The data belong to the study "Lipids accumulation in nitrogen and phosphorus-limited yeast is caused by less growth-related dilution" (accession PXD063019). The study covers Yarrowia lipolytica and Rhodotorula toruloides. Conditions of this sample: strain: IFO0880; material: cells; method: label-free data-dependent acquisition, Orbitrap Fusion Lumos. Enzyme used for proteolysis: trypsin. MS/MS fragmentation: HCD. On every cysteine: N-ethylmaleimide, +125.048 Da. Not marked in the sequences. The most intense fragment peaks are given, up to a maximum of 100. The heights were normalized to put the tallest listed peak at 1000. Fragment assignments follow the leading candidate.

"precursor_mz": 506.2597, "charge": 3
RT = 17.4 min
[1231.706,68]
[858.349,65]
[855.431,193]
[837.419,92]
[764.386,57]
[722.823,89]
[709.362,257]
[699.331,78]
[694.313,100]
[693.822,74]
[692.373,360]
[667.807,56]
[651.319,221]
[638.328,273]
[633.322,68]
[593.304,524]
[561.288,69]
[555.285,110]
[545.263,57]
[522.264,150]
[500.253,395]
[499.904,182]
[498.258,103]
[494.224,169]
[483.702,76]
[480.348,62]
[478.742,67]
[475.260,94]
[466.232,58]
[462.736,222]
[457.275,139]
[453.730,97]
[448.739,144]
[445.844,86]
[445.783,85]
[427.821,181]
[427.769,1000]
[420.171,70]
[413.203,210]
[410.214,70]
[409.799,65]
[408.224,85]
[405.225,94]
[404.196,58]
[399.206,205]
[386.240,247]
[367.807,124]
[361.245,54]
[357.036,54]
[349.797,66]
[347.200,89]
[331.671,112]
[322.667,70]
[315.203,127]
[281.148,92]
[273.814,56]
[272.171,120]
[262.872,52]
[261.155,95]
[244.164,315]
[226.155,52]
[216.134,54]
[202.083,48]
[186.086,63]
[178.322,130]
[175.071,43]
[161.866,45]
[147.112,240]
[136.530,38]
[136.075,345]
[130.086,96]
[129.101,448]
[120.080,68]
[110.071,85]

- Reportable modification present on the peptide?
  No modification to report.

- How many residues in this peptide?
  Peptide length = 13 residues.

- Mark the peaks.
  147.112 -> y1, 261.155 -> y2, 408.224 -> y3, 522.264 -> y4, 593.304 -> y5, 692.373 -> y6, 855.431 -> y7, 478.742 -> y8(2+), 651.319 -> y11(2+), 216.134 -> b2, 561.288 -> b5, 281.148 -> b5(2+), 331.671 -> b6(2+), 413.203 -> b7(2+), 462.736 -> b8(2+), 498.258 -> b9(2+), 129.101 -> y1-H2O, 130.086 -> y1-NH3, 322.667 -> b6-H2O(2+), 404.196 -> b7-H2O(2+), 453.730 -> b8-H2O(2+), 500.253 -> parent-H2O(3+), 110.071 -> H immonium, 120.080 -> F immonium, 136.075 -> Y immonium

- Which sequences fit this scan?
  * SKHHATYVANFNK (99%)

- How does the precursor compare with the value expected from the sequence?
  Compared with the calculated m/z (506.2600), the error amounts to -0.7 ppm.